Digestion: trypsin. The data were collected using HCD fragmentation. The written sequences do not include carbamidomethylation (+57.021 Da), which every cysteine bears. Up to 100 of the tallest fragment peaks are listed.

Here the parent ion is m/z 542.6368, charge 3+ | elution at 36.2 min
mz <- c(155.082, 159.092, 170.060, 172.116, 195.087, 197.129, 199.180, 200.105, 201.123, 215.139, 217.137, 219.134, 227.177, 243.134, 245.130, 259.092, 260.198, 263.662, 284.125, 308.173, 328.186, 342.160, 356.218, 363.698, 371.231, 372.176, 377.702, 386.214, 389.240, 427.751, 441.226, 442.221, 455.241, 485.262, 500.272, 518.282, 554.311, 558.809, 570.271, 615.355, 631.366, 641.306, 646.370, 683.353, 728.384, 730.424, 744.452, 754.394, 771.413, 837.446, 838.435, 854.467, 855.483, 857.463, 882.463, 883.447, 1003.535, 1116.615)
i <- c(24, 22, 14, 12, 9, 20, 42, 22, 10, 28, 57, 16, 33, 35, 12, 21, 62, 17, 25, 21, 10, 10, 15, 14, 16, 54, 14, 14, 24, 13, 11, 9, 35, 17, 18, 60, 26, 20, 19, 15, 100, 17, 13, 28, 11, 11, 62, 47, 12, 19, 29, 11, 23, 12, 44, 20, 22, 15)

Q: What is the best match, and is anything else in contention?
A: IGHFVEAQILEELK
Conf.: confident

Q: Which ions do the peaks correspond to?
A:
m/z 195.087: internal-GH
m/z 199.180: internal-IL-28
m/z 200.105: internal-AQ
m/z 215.139: internal-LE-28
m/z 227.177: internal-IL
m/z 243.134: internal-LE
m/z 259.092: internal-EE
m/z 260.198: y2
m/z 308.173: b3
m/z 356.218: internal-ILE
m/z 371.231: y3-18
m/z 372.176: internal-LEE
m/z 377.702: b7^2
m/z 389.240: y3
m/z 427.751: y7-18^2
m/z 441.226: internal-GHFV
m/z 455.241: b4
m/z 485.262: internal-ILEE
m/z 500.272: y4-18
m/z 518.282: y4
m/z 554.311: b5
m/z 631.366: y5
m/z 683.353: b6
m/z 744.452: y6
m/z 754.394: b7
m/z 855.483: y7-17

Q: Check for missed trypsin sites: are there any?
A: Zero.

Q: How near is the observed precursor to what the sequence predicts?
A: The m/z calculates to 542.6348, so the error is +3.8 ppm.